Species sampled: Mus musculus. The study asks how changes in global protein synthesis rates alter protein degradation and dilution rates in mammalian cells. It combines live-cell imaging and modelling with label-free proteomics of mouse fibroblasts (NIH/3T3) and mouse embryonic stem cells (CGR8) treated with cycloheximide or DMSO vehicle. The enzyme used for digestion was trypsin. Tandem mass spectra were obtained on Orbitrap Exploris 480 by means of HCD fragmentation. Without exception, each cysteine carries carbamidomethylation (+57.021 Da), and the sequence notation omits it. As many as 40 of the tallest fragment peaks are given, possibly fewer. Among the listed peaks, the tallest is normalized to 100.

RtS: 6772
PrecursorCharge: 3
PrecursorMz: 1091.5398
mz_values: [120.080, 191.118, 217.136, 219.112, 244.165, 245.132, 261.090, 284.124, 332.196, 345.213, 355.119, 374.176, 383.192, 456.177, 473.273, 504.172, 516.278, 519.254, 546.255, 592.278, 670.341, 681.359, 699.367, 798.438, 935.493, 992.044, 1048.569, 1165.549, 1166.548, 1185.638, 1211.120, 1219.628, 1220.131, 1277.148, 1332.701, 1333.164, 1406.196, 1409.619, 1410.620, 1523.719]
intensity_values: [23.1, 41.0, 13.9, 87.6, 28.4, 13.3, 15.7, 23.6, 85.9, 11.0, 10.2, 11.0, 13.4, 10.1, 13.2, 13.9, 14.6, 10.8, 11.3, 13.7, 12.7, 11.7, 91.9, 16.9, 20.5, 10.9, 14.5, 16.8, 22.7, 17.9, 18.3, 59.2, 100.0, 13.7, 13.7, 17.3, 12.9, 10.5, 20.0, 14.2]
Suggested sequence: AFLMEQDPENDFLVTSHIHLHVPEGATPK - very strong
Molecular formula: C147H222N38O45S
Intensity explained: 81%
Bond coverage: 14 of 28
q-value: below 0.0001
Source protein: Lon protease homolog, mitochondrial (Lonp1, Q8CGK3)
Position in protein: 812-840
Protein's organism: Mus musculus
Stretches of unproven order: A1-F2, M4-E5, P8-D11, F12-I18, P23-E24, G25-A26, P28-K29
Fragment matches: imm. F (120.08), a2 (191.12), LM-CO internal (217.14), b2 (219.11), y2 (244.17), LM internal (245.13), ME internal (261.09), PEG internal (284.12), b3 (332.20), y3 (345.21), LME internal (374.18), VPEG internal (383.19), y5 (473.27), MEQD internal (504.17), y10-NH3++ (516.28), b5 (592.28), y7-H2O (681.36), y7 (699.37), y8 (798.44), y9 (935.49), y18++ (992.04), y10 (1048.57), y11 (1185.64), y22-NH3++ (1211.12), y22++ (1219.63), y22++ 13C (1220.13), y23++ (1277.15)